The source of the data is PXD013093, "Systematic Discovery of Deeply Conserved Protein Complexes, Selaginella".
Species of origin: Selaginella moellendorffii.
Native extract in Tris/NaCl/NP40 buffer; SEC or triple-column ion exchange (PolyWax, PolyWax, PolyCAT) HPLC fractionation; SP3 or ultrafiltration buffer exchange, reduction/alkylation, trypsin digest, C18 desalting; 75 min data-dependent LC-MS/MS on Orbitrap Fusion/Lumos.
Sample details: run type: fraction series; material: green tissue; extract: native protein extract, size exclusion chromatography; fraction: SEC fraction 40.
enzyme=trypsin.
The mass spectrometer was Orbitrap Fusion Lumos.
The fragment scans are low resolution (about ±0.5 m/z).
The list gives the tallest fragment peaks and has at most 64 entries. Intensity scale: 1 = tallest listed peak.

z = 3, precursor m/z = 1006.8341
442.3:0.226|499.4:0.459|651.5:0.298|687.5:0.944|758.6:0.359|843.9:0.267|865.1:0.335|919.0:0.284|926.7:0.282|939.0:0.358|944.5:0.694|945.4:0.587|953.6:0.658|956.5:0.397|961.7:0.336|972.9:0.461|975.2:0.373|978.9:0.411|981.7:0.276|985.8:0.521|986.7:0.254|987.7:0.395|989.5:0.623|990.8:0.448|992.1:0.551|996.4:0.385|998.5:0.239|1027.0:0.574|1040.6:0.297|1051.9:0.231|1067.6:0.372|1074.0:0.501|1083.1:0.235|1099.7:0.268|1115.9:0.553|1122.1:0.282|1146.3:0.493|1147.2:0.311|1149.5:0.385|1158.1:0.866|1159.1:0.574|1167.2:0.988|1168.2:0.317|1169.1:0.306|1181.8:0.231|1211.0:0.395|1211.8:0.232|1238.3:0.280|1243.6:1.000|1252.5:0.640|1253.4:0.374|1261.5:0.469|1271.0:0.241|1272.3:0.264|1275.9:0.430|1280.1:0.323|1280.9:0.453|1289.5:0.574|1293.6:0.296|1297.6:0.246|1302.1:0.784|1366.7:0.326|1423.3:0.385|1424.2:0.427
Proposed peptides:
1) AVSSHGTIMTLSSWATSSVEEVASTGPGIR	fairly high
PTMs: none | Molecular formula: C128H208N36O46S | Calculated mass: 3017.4764 Da | Precursor mass error: +1.3 ppm | Explained intensity: 16% | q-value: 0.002 | Taxon: Selaginella moellendorffii | Measured neutral mass: 3017.480 Da | Stretches of unproven order: A1-T10, L11-S17, S18-V19, E20-V22, S24-T25, P27-R30
Interpreted peaks: 499.4 = y5 | 651.5 = y13(2+) | 687.5 = y7 | 758.6 = y8 | 985.8 = b10 | 1115.9 = y11 | 1289.5 = b26(2+) | 1302.1 = y13